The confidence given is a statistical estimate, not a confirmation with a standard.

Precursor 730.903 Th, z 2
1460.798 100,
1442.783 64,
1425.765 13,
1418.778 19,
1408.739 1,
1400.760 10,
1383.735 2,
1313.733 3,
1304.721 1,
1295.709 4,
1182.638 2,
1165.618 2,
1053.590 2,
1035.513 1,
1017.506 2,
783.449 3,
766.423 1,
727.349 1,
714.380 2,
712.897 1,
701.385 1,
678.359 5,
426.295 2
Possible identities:
- RLRELDRNELF | 90%
PTMs: none
Theoretical neutral mass: 1459.7896 Da
Backbone bonds with an ion: 4 of 10
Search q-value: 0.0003
Source protein: Dynamin-like GTPase OPA1, mitochondrial (OPA1, O60313)
Position in protein: 584-594
Species: Homo sapiens
Residues the ladder does not order: R1-R3, E4-D6, R7-N8, L10-F11
Peak annotations:
678.359 → y(5)
1035.513 → y(8)
426.295 → b(3)
783.449 → b(6)
1053.590 → b(8)
1182.638 → b(9)
1017.506 → y(8)-H2O
766.423 → b(6)-NH3
1165.618 → b(9)-NH3
1460.798 → precursor

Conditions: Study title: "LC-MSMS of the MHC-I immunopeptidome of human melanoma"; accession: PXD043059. Sample organism: Homo sapiens. Sample details: extract: MHC class I immunoprecipitated peptides. Keep in mind that nobody digested this sample with a protease before measuring it. Instrument: orbitrap.